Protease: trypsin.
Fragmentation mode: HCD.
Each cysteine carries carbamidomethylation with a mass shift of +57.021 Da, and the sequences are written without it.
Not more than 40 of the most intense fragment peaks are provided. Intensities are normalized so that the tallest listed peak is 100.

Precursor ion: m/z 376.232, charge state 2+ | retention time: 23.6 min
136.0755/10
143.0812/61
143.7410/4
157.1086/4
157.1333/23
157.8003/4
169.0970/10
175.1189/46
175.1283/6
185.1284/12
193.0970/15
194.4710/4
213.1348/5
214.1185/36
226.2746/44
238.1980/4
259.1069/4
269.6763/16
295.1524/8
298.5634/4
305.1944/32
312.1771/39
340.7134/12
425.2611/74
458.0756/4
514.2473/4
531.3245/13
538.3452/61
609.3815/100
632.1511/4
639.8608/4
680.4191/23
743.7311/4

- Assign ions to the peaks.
  143.0812 = b2, 157.1086 = y1-H2O, 157.1333 = int(AL-CO), 175.1189 = y1, 185.1284 = int(AL), 214.1185 = b3, 269.6763 = y4++, 295.1524 = y2-NH3, 305.1944 = y5++, 312.1771 = y2, 340.7134 = y6++, 425.2611 = y3, 538.3452 = y4, 609.3815 = y5, 680.4191 = y6

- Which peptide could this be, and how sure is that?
  #1 AAALIHR (firm, 99%)

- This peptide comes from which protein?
  ABC transporter domain-containing protein (CHLRE_17g717050v5, A0A2K3CQ08, Chlamydomonas reinhardtii), residues 338 to 344 (not unique: other genes encoding it, 4).